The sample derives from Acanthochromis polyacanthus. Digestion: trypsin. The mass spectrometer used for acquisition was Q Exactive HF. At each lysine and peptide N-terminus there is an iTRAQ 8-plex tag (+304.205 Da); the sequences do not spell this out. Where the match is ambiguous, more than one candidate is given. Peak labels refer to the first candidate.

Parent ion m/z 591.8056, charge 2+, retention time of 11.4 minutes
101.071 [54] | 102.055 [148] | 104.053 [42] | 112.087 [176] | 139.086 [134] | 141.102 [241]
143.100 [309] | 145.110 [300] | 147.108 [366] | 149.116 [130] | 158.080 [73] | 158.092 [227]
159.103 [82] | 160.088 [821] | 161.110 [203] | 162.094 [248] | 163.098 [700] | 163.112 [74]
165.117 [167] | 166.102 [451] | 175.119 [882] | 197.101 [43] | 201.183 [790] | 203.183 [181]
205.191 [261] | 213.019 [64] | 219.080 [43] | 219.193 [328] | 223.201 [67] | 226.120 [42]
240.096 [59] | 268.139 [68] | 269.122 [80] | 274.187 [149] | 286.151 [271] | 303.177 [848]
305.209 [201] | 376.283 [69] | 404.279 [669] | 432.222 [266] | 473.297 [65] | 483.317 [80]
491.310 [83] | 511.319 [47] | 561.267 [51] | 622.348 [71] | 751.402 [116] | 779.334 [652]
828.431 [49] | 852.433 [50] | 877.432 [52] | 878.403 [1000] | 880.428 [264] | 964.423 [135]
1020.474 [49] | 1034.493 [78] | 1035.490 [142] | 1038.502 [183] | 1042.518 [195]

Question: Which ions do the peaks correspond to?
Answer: y1 = 175.12, y2 = 303.18, y3 = 432.22, y4 = 561.27, y6 = 779.33, b1 = 404.28, b2 = 491.31, b3 = 622.35, b4 = 751.40, b5 = 880.43, y1-NH3 = 158.09, y2-NH3 = 286.15, b2-H2O = 473.30, a1 = 376.28, immonium Q = 101.07, immonium E = 102.06, immonium M = 104.05, immonium R-NH3 = 112.09, intact tag = 305.21

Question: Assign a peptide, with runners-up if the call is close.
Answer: VSMEEQR
Confidence: 99%